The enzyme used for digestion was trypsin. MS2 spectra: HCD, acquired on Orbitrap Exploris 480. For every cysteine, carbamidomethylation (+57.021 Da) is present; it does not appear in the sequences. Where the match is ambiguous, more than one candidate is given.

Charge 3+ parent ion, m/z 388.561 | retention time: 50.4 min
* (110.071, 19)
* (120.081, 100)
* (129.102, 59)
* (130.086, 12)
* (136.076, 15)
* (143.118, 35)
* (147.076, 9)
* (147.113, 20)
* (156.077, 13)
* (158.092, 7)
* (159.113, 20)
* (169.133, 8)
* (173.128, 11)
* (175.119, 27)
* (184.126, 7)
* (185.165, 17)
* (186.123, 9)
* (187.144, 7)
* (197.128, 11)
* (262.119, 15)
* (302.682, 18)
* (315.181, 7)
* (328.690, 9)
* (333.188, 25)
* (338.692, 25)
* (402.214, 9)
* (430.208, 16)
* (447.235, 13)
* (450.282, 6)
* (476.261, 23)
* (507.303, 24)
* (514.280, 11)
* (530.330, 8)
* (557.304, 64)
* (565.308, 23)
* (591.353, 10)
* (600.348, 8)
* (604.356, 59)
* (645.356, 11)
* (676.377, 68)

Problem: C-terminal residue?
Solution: Lysine, K.

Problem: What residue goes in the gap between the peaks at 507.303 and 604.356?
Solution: For a gap of 97.053, the match is proline (P), with residue mass 97.053.

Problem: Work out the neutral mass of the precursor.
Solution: (m/z − 1.00728) × 3 = 1162.661 Da.

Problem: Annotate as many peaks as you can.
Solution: 120.08 imm. F; 129.10 y(1)-H2O; 130.09 y(1)-NH3; 147.11 y(1); 158.09 b(3)-H2O++; 186.12 b(2); 302.68 y(5)++; 315.18 b(3)-H2O; 333.19 b(3); 430.21 b(4)-NH3; 447.24 b(4); 450.28 y(3); 507.30 y(4); 604.36 y(5)

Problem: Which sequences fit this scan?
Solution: GKFNIPGFRK
Probability: 99%

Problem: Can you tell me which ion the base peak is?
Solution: m/z 120.081 corresponds to imm. F, i.e. the immonium ion of phenylalanine.